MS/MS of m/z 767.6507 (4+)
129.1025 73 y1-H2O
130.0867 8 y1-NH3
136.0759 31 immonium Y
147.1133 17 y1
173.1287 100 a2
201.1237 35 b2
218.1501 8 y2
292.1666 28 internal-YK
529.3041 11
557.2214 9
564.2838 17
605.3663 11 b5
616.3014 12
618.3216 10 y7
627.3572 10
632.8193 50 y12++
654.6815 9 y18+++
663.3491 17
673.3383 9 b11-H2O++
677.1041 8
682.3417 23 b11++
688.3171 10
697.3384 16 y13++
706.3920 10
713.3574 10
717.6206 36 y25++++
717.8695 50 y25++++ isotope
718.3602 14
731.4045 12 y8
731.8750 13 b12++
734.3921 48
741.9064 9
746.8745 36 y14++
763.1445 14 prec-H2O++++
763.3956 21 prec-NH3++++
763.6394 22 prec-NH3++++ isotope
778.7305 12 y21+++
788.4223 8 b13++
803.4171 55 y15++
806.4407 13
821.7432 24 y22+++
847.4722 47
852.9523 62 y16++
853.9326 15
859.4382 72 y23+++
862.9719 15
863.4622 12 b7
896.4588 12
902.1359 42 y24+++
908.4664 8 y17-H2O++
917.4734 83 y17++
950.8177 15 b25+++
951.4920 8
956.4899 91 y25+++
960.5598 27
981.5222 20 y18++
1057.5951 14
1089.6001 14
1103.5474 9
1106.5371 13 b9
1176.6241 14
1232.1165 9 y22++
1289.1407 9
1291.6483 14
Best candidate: SIYKIEENEKEVLVEFRDDITAGNGAK - 99%
Mods: none
Molecular formula: C134H215N35O47
Matched intensity: 75%
Bond coverage: 17 of 26
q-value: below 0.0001
Protein: Phosphoribosylaminoimidazole-succinocarboxamide synthase (purC, Q6LZT3)
Order not fixed by the main ion series: S1-I2, N8-E9, F16-D19, T21-G25

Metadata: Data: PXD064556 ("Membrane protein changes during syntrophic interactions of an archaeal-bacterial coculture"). The study's record names Nitratidesulfovibrio vulgaris str. Hildenborough and Methanococcus maripaludis S2. Sample conditions: treatment: monoculture; material: whole cells; medium: CCMA medium, anaerobic, 37 °C; time: stationary phase. The peptides come from proteins digested with trypsin. Instrument and fragmentation method: Orbitrap Exploris 480, HCD.